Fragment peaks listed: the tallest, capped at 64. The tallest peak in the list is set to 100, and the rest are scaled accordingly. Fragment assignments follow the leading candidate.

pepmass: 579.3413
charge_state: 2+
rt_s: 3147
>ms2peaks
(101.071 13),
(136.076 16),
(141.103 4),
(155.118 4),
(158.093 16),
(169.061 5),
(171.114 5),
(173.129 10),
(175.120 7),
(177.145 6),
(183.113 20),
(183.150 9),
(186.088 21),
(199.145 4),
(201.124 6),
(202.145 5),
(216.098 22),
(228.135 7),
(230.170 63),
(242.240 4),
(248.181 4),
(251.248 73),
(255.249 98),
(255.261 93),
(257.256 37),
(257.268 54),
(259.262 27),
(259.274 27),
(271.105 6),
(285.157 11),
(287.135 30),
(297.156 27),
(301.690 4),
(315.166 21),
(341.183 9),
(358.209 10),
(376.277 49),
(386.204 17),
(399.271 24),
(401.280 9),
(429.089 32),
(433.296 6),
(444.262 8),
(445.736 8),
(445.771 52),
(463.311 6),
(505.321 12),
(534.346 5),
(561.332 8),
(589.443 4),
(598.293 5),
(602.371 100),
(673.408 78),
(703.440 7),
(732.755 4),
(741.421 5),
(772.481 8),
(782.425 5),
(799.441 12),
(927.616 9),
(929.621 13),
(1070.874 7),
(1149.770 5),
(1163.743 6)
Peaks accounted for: a_2 (173.13), b_2-H2O (183.11), b_2 (201.12), cleaved tag (230.17), internal-NAV (285.16), internal-TNA (287.14), b_3-H2O (297.16), b_3 (315.17), a_4 (358.21), y_1 (376.28), b_4 (386.20), y_2 (505.32), y_3 (602.37), y_4 (673.41), y_5 (772.48)
Peptide call: VTNAVAPEK(+229.16) [99%]
Modifications: a TMT 6/10/11-plex tag on K9
Molecular formula: C48[13C]4H89N12[15N]O16
Precursor error: +2.2 ppm
Matched intensity: 36%
Bond coverage: 7 of 8
Observed mass: 1156.668 Da
Stretches of unproven order: V1-T2

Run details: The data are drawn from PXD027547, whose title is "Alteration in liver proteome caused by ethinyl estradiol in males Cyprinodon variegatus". Organism(s): Cyprinodon variegatus. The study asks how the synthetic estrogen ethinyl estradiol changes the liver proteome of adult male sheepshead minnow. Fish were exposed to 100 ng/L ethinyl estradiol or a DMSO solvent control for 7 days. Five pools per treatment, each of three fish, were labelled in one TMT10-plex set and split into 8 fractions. Recorded for this sample: run type: fraction series; material: liver; sex: male; TMT mix: 5 ethinyl estradiol 100 ng/L pools and 5 solvent control (DMSO) pools; time: 7 days exposure. For digestion, trypsin was used. Instrument of acquisition: LTQ Orbitrap Elite.